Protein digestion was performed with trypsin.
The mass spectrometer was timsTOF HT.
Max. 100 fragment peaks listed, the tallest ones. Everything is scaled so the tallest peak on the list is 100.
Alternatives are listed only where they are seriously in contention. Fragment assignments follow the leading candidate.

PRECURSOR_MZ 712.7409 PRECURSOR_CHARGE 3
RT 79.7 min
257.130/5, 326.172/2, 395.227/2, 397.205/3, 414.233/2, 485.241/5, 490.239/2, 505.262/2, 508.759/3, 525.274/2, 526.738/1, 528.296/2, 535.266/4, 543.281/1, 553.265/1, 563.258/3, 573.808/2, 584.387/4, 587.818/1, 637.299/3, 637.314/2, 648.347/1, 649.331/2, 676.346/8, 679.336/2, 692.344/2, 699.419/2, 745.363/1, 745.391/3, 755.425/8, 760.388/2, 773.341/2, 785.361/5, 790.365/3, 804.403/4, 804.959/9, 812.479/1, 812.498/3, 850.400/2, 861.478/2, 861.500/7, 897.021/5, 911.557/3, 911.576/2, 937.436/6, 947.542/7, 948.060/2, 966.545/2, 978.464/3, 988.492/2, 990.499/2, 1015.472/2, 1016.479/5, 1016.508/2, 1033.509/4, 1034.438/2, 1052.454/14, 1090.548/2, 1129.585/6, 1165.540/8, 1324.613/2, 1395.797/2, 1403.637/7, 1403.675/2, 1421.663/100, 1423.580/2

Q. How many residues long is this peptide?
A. 20 amino acid residues.

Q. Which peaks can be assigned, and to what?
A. 584.387 y5, 699.419 y6 +D, 812.498 y7 +L, 911.576 y8 +V, 1395.797 y13, 755.425 y14^2 +N, 804.959 y15^2 +V, 861.500 y16^2 +L, 897.021 y17^2 +A, 947.542 y18^2 +T, 528.296 b5, 326.172 b3-H2O, 397.205 b4-H2O

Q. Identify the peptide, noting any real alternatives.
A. ELTALVNADQAVVLDIRPAK
How sure: 0.99
Other contenders: -

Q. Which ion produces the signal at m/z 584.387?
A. m/z 584.387 is labelled y5, which refers to the last 5 residues (IRPAK), charge 1+.

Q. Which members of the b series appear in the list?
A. b5.